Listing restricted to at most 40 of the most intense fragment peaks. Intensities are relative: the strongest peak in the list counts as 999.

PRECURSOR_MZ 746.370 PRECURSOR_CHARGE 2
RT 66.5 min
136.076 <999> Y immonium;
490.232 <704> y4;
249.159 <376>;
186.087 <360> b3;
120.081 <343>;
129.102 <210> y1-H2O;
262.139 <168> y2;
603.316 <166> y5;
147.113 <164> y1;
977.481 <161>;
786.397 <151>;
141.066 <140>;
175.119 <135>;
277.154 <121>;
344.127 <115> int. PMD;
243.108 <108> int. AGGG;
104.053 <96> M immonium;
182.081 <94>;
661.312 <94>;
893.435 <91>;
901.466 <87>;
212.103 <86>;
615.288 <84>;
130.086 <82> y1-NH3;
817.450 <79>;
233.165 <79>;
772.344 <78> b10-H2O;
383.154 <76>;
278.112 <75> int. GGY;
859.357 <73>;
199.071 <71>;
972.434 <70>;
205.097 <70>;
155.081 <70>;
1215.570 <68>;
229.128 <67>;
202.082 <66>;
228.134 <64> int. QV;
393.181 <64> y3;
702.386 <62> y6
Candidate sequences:
  GGAAGGGYAQVLPMDK | medium, 75%
  GGAAGGGYAQLVPMDK | very low, 25%
Another sequence also explains some of the peaks.

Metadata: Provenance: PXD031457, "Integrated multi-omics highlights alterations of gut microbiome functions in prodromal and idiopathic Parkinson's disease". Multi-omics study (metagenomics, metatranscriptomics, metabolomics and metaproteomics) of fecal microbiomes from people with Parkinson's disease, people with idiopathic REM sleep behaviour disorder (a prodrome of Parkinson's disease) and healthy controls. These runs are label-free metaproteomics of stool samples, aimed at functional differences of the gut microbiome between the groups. Conditions of this sample: organism: human gut metagenome; material: feces. For digestion, trypsin was used. Which instrument? Q Exactive HF.